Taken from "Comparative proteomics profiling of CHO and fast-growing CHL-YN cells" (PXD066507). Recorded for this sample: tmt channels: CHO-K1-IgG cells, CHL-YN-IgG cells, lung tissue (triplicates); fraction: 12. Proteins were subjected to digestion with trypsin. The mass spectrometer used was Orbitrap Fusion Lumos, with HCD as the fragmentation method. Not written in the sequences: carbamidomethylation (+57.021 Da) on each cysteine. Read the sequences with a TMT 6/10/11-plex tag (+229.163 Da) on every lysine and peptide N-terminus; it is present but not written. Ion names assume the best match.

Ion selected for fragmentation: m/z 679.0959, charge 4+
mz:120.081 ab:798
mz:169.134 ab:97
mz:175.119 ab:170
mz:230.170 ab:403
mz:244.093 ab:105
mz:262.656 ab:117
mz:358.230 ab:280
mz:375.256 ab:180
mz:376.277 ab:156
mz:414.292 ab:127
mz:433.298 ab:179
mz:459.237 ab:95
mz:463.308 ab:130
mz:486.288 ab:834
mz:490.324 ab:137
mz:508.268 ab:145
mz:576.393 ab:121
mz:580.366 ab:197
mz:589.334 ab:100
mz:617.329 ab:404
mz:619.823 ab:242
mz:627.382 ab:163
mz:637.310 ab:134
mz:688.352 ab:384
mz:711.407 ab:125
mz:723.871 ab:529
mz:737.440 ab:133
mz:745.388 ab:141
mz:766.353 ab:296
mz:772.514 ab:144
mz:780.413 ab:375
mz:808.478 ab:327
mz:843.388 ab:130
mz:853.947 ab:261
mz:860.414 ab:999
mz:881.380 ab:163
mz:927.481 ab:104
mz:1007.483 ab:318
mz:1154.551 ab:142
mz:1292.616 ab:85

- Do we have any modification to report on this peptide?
  No reportable modification.

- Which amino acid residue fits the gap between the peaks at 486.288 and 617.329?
  gap=131.041; residue=methionine (M); residue mass=131.040

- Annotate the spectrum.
  y1 +R 175.119 | y3 +WF 508.268 | y4 +E 637.310 | y5 +E 766.353 | y6 +D 881.380 | y7^2 +K 619.823 | y8^2 +H 688.352 | y8^3 459.237 | y9^2 +A 723.871 | y10^2 +L 780.413 | y11^2 +F 853.947 | y12^2 +F 927.481 | b1 +Q 358.230 | b2 +Q 486.288 | b3 +M 617.329 | b4 +Q 745.388 | b5 +D 860.414 | b6 +F 1007.483 | b7 +F 1154.551 | b5-NH3 843.388 | a3 589.334 | internal QD 244.093 | F immonium 120.081 | whole tag 230.170

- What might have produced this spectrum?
  QQMQDFFLAHKDEEWFR
Probability correct: 99%